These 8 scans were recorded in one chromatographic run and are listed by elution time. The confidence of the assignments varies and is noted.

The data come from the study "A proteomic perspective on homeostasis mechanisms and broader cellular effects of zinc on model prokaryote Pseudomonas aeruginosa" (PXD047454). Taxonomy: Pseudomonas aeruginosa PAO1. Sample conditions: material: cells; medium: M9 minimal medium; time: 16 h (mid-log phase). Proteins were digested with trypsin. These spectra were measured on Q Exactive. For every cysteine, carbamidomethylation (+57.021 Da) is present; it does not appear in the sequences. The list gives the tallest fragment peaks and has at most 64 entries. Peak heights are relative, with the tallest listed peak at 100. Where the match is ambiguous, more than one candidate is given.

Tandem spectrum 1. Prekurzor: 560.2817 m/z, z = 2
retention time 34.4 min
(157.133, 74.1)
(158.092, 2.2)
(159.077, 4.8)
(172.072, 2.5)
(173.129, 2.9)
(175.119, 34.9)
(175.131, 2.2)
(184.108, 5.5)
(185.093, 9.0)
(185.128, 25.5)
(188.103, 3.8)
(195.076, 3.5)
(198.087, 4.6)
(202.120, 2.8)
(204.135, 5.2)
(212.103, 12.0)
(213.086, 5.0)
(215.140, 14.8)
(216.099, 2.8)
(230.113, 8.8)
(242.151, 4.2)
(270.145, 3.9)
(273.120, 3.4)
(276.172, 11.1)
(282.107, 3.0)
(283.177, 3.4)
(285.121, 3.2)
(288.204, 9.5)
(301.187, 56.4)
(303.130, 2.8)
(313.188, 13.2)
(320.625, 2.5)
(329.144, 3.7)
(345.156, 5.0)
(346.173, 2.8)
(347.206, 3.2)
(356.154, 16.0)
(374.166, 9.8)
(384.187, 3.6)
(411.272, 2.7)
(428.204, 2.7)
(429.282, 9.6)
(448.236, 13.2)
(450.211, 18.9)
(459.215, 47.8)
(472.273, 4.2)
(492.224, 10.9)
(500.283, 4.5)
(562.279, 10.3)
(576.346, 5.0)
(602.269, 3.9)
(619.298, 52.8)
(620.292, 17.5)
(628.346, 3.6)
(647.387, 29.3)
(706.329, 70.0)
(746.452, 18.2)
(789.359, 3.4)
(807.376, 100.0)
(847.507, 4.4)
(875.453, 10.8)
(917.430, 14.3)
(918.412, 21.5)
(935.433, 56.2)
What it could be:
  AIQTSGNCIR - very strong
Mass error: -1.2 ppm | Bonds covered: 8 of 9 | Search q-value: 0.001 | Species: Pseudomonas aeruginosa | Neutral mass: 1118.549 Da
Interpreted peaks:
(157.133, 74.1) a2
(158.092, 2.2) y1-17
(159.077, 4.8) unassigned
(172.072, 2.5) GN internal
(173.129, 2.9) unassigned
(175.119, 34.9) y1
(175.131, 2.2) unassigned
(184.108, 5.5) unassigned
(185.093, 9.0) unassigned
(185.128, 25.5) b2
(188.103, 3.8) unassigned
(195.076, 3.5) unassigned
(198.087, 4.6) unassigned
(202.120, 2.8) QT-28 internal
(204.135, 5.2) unassigned
(212.103, 12.0) QT-18 internal
(213.086, 5.0) unassigned
(215.140, 14.8) unassigned
(216.099, 2.8) unassigned
(230.113, 8.8) QT internal
(242.151, 4.2) IQ internal
(270.145, 3.9) unassigned
(273.120, 3.4) unassigned
(276.172, 11.1) unassigned
(282.107, 3.0) unassigned
(283.177, 3.4) unassigned
(285.121, 3.2) unassigned
(288.204, 9.5) y2
(301.187, 56.4) unassigned
(303.130, 2.8) unassigned
(313.188, 13.2) b3
(320.625, 2.5) unassigned
(329.144, 3.7) unassigned
(345.156, 5.0) y6-17^2
(346.173, 2.8) unassigned
(347.206, 3.2) unassigned
(356.154, 16.0) unassigned
(374.166, 9.8) QTSG internal
(384.187, 3.6) unassigned
(411.272, 2.7) unassigned
(428.204, 2.7) unassigned
(429.282, 9.6) unassigned
(448.236, 13.2) y3
(450.211, 18.9) unassigned
(459.215, 47.8) y8-18^2
(472.273, 4.2) unassigned
(492.224, 10.9) unassigned
(500.283, 4.5) unassigned
(562.279, 10.3) y4
(576.346, 5.0) unassigned
(602.269, 3.9) y5-17
(619.298, 52.8) y5
(620.292, 17.5) unassigned
(628.346, 3.6) unassigned
(647.387, 29.3) unassigned
(706.329, 70.0) y6
(746.452, 18.2) unassigned
(789.359, 3.4) y7-18
(807.376, 100.0) y7
(847.507, 4.4) unassigned
(875.453, 10.8) unassigned
(917.430, 14.3) y8-18
(918.412, 21.5) y8-17
(935.433, 56.2) y8

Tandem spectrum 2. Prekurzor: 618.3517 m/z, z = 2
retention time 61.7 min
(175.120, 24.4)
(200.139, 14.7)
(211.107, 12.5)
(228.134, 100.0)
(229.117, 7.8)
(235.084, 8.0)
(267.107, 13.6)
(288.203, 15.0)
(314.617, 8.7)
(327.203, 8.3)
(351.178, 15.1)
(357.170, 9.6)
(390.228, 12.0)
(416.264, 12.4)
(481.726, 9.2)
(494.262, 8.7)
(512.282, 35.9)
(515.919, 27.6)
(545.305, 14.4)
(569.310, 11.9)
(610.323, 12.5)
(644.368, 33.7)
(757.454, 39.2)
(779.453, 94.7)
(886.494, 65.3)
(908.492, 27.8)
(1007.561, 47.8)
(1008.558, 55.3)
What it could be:
  VQVEPLHASVR as its M+1 isotope - very strong
Bonds covered: 5 of 10 | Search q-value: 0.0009 | Species: Pseudomonas aeruginosa | Neutral mass: 1234.689 Da (M+1 peak)
Interpreted peaks:
(175.120, 24.4) y1
(200.139, 14.7) a2
(211.107, 12.5) b2-17
(228.134, 100.0) b2
(229.117, 7.8) VE internal
(235.084, 8.0) unassigned
(267.107, 13.6) unassigned
(288.203, 15.0) unassigned
(314.617, 8.7) unassigned
(327.203, 8.3) b3
(351.178, 15.1) unassigned
(357.170, 9.6) unassigned
(390.228, 12.0) y7^2
(416.264, 12.4) unassigned
(481.726, 9.2) unassigned
(494.262, 8.7) unassigned
(512.282, 35.9) unassigned
(515.919, 27.6) unassigned
(545.305, 14.4) unassigned
(569.310, 11.9) y5
(610.323, 12.5) unassigned
(644.368, 33.7) unassigned
(757.454, 39.2) unassigned
(779.453, 94.7) y7
(886.494, 65.3) unassigned
(908.492, 27.8) y8
(1007.561, 47.8) y9
(1008.558, 55.3) y9 isotope

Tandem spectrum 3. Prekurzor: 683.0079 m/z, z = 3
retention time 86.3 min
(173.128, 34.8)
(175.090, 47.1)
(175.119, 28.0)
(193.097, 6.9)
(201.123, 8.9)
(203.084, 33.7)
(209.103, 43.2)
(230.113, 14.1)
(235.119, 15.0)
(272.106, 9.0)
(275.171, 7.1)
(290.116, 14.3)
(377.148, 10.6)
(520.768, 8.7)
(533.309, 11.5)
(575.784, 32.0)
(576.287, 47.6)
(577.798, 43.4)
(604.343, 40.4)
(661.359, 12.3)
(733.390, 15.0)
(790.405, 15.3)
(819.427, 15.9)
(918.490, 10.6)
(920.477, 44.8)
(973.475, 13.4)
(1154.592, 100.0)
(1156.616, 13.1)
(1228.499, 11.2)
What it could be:
  MASLM(ox)TQIPHTSAAQTVSR as its M+1 isotope - strong
Bonds covered: 7 of 18 | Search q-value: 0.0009 | Species: Pseudomonas aeruginosa | Neutral mass: 2046.002 Da (M+1 peak)
Interpreted peaks:
(173.128, 34.8) SL-28 internal
(175.090, 47.1) a2
(175.119, 28.0) y1
(193.097, 6.9) unassigned
(201.123, 8.9) SL internal
(203.084, 33.7) b2
(209.103, 43.2) unassigned
(230.113, 14.1) TQ internal
(235.119, 15.0) PH internal
(272.106, 9.0) b3-18
(275.171, 7.1) unassigned
(290.116, 14.3) b3
(377.148, 10.6) M(ox)TQ internal
(520.768, 8.7) unassigned
(533.309, 11.5) unassigned
(575.784, 32.0) unassigned
(576.287, 47.6) unassigned
(577.798, 43.4) y11^2
(604.343, 40.4) unassigned
(661.359, 12.3) y6
(733.390, 15.0) unassigned
(790.405, 15.3) unassigned
(819.427, 15.9) y8
(918.490, 10.6) unassigned
(920.477, 44.8) y9
(973.475, 13.4) unassigned
(1154.592, 100.0) y11
(1156.616, 13.1) unassigned
(1228.499, 11.2) unassigned

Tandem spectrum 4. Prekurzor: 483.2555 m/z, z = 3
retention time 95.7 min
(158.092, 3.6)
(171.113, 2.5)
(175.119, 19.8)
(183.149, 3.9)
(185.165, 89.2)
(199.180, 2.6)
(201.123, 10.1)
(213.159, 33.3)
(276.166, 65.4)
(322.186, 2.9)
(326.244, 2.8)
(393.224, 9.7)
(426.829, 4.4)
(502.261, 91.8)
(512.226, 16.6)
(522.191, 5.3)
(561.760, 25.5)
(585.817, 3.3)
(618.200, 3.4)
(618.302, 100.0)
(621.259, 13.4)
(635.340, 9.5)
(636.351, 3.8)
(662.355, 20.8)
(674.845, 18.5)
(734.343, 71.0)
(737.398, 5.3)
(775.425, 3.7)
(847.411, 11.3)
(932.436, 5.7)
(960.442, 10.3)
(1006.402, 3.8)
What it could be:
  VILVGNVGGDPETR with a sodium ion in place of a proton (+21.982 Da) (unlocalised) - strong
Species: Pseudomonas aeruginosa | Neutral mass: 1446.745 Da
Interpreted peaks:
(158.092, 3.6) y1-17
(171.113, 2.5) unassigned
(175.119, 19.8) y1
(183.149, 3.9) unassigned
(185.165, 89.2) a2
(199.180, 2.6) unassigned
(201.123, 10.1) unassigned
(213.159, 33.3) b2
(276.166, 65.4) y2
(322.186, 2.9) unassigned
(326.244, 2.8) b3
(393.224, 9.7) unassigned
(426.829, 4.4) unassigned
(502.261, 91.8) y4
(512.226, 16.6) y10^2
(522.191, 5.3) unassigned
(561.760, 25.5) y11^2
(585.817, 3.3) unassigned
(618.200, 3.4) unassigned
(618.302, 100.0) y12^2
(621.259, 13.4) y5-18
(635.340, 9.5) unassigned
(636.351, 3.8) unassigned
(662.355, 20.8) unassigned
(674.845, 18.5) y13^2
(734.343, 71.0) unassigned
(737.398, 5.3) unassigned
(775.425, 3.7) unassigned
(847.411, 11.3) unassigned
(932.436, 5.7) unassigned
(960.442, 10.3) unassigned
(1006.402, 3.8) unassigned

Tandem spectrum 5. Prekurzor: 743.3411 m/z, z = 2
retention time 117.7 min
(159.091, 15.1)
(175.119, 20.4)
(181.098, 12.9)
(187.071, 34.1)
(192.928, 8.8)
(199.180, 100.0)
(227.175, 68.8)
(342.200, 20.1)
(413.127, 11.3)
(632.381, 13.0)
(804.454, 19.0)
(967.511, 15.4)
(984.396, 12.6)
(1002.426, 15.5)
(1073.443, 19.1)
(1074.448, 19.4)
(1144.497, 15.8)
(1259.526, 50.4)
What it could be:
  LLDAAGYQAAVDAEG, carrying a sodium ion in place of a proton (+21.982 Da) at an undetermined site - weak
Neutral mass: 1484.668 Da
Interpreted peaks:
(159.091, 15.1) unassigned
(175.119, 20.4) unassigned
(181.098, 12.9) unassigned
(187.071, 34.1) y2-18
(192.928, 8.8) unassigned
(199.180, 100.0) a2
(227.175, 68.8) b2
(342.200, 20.1) b3
(413.127, 11.3) y4
(632.381, 13.0) unassigned
(804.454, 19.0) unassigned
(967.511, 15.4) unassigned
(984.396, 12.6) y10-18
(1002.426, 15.5) y10
(1073.443, 19.1) y11
(1074.448, 19.4) y11 isotope
(1144.497, 15.8) y12
(1259.526, 50.4) y13

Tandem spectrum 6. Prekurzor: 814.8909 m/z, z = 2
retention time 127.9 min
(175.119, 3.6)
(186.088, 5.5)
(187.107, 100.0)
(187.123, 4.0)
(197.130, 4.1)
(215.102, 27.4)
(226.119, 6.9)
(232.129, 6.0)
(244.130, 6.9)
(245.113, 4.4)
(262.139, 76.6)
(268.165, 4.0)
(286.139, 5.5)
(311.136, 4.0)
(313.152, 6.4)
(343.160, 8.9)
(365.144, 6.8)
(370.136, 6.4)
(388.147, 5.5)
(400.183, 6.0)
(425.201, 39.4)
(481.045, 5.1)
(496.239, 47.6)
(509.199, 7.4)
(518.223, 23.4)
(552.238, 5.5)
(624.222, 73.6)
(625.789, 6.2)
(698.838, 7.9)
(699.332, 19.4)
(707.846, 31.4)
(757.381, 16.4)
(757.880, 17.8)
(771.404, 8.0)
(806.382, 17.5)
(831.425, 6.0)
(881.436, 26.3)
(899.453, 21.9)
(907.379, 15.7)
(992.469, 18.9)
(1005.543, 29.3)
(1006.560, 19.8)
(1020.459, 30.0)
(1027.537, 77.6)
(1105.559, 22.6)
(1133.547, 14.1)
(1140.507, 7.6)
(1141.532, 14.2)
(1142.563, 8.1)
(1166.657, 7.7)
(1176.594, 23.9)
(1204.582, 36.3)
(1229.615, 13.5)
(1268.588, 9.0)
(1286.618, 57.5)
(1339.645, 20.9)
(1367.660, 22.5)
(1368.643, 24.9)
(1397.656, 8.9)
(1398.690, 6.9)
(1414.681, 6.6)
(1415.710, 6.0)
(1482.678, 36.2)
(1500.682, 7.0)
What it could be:
  DVQGSDPVSLIAYDK, carrying a sodium ion in place of a proton (+21.982 Da) at an undetermined site - strong
Species: Pseudomonas aeruginosa | Neutral mass: 1627.767 Da
Interpreted peaks:
(175.119, 3.6) unassigned
(186.088, 5.5) QG internal
(187.107, 100.0) a2
(187.123, 4.0) unassigned
(197.130, 4.1) PV internal
(215.102, 27.4) b2
(226.119, 6.9) unassigned
(232.129, 6.0) unassigned
(244.130, 6.9) y2-18
(245.113, 4.4) y2-17
(262.139, 76.6) y2
(268.165, 4.0) unassigned
(286.139, 5.5) unassigned
(311.136, 4.0) unassigned
(313.152, 6.4) unassigned
(343.160, 8.9) b3
(365.144, 6.8) unassigned
(370.136, 6.4) unassigned
(388.147, 5.5) unassigned
(400.183, 6.0) b4
(425.201, 39.4) y3
(481.045, 5.1) unassigned
(496.239, 47.6) y4
(509.199, 7.4) unassigned
(518.223, 23.4) unassigned
(552.238, 5.5) unassigned
(624.222, 73.6) b6
(625.789, 6.2) unassigned
(698.838, 7.9) y13-18^2
(699.332, 19.4) y13-17^2
(707.846, 31.4) y13^2
(757.381, 16.4) y14^2
(757.880, 17.8) y14^2 isotope
(771.404, 8.0) unassigned
(806.382, 17.5) parent-17^2
(831.425, 6.0) unassigned
(881.436, 26.3) unassigned
(899.453, 21.9) unassigned
(907.379, 15.7) b9
(992.469, 18.9) a10
(1005.543, 29.3) y9
(1006.560, 19.8) unassigned
(1020.459, 30.0) b10
(1027.537, 77.6) unassigned
(1105.559, 22.6) unassigned
(1133.547, 14.1) b11
(1140.507, 7.6) unassigned
(1141.532, 14.2) unassigned
(1142.563, 8.1) y10
(1166.657, 7.7) unassigned
(1176.594, 23.9) unassigned
(1204.582, 36.3) b12
(1229.615, 13.5) y11
(1268.588, 9.0) y12-18
(1286.618, 57.5) y12
(1339.645, 20.9) a13
(1367.660, 22.5) b13
(1368.643, 24.9) unassigned
(1397.656, 8.9) y13-17
(1398.690, 6.9) unassigned
(1414.681, 6.6) y13
(1415.710, 6.0) unassigned
(1482.678, 36.2) b14
(1500.682, 7.0) unassigned

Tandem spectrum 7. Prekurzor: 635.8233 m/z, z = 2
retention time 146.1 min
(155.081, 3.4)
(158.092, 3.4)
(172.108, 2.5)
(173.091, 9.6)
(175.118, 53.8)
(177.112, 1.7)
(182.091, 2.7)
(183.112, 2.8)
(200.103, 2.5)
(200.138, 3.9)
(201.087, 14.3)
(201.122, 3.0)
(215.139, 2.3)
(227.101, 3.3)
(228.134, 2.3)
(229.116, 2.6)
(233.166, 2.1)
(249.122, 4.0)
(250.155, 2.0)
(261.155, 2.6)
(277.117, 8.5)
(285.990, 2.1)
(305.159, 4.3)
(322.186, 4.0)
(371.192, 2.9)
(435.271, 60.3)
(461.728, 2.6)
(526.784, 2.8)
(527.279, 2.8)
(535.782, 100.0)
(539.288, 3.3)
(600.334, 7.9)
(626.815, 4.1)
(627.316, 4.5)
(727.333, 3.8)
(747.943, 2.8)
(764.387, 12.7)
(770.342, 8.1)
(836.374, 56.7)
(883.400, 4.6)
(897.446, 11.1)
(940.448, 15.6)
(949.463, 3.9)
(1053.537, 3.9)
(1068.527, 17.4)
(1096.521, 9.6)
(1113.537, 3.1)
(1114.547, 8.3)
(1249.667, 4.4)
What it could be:
  AELGLGASDLFR plus a sodium ion in place of a proton (+21.982 Da), site not determined - weak
Neutral mass: 1269.632 Da
Interpreted peaks:
(155.081, 3.4) unassigned
(158.092, 3.4) y1-17
(172.108, 2.5) unassigned
(173.091, 9.6) a2
(175.118, 53.8) y1
(177.112, 1.7) unassigned
(182.091, 2.7) unassigned
(183.112, 2.8) unassigned
(200.103, 2.5) unassigned
(200.138, 3.9) unassigned
(201.087, 14.3) b2
(201.122, 3.0) unassigned
(215.139, 2.3) unassigned
(227.101, 3.3) unassigned
(228.134, 2.3) GLG internal
(229.116, 2.6) unassigned
(233.166, 2.1) unassigned
(249.122, 4.0) unassigned
(250.155, 2.0) unassigned
(261.155, 2.6) unassigned
(277.117, 8.5) unassigned
(285.990, 2.1) unassigned
(305.159, 4.3) y2-17
(322.186, 4.0) y2
(371.192, 2.9) b4
(435.271, 60.3) y3
(461.728, 2.6) unassigned
(526.784, 2.8) unassigned
(527.279, 2.8) unassigned
(535.782, 100.0) y10^2
(539.288, 3.3) unassigned
(600.334, 7.9) unassigned
(626.815, 4.1) parent-18^2
(627.316, 4.5) parent-17^2
(727.333, 3.8) unassigned
(747.943, 2.8) unassigned
(764.387, 12.7) unassigned
(770.342, 8.1) y7-17
(836.374, 56.7) b9
(883.400, 4.6) unassigned
(897.446, 11.1) unassigned
(940.448, 15.6) y9-17
(949.463, 3.9) b10
(1053.537, 3.9) y10-17
(1068.527, 17.4) a11
(1096.521, 9.6) b11
(1113.537, 3.1) unassigned
(1114.547, 8.3) unassigned
(1249.667, 4.4) unassigned

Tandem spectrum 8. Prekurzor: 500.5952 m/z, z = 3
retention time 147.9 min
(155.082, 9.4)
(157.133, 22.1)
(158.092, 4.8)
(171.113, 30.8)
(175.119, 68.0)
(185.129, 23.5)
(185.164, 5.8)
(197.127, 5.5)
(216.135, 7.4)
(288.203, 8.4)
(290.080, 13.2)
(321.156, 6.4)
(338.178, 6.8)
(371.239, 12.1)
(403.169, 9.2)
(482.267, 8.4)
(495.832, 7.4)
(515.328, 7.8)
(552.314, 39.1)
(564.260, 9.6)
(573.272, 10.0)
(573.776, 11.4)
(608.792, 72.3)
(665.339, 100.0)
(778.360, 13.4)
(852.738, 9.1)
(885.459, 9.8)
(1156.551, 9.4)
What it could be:
  AVIALEDVDTIYR, carrying a sodium ion in place of a proton (+21.982 Da) at an undetermined site - strong
Species: Pseudomonas aeruginosa | Neutral mass: 1498.764 Da
Interpreted peaks:
(155.082, 9.4) unassigned
(157.133, 22.1) IA-28 internal
(158.092, 4.8) y1-17
(171.113, 30.8) b2
(175.119, 68.0) y1
(185.129, 23.5) IA internal
(185.164, 5.8) unassigned
(197.127, 5.5) unassigned
(216.135, 7.4) unassigned
(288.203, 8.4) unassigned
(290.080, 13.2) unassigned
(321.156, 6.4) y2-17
(338.178, 6.8) y2
(371.239, 12.1) unassigned
(403.169, 9.2) unassigned
(482.267, 8.4) unassigned
(495.832, 7.4) unassigned
(515.328, 7.8) unassigned
(552.314, 39.1) y4
(564.260, 9.6) y9-18^2
(573.272, 10.0) y9^2
(573.776, 11.4) y9^2 isotope
(608.792, 72.3) y10^2
(665.339, 100.0) y11^2
(778.360, 13.4) unassigned
(852.738, 9.1) unassigned
(885.459, 9.8) unassigned
(1156.551, 9.4) unassigned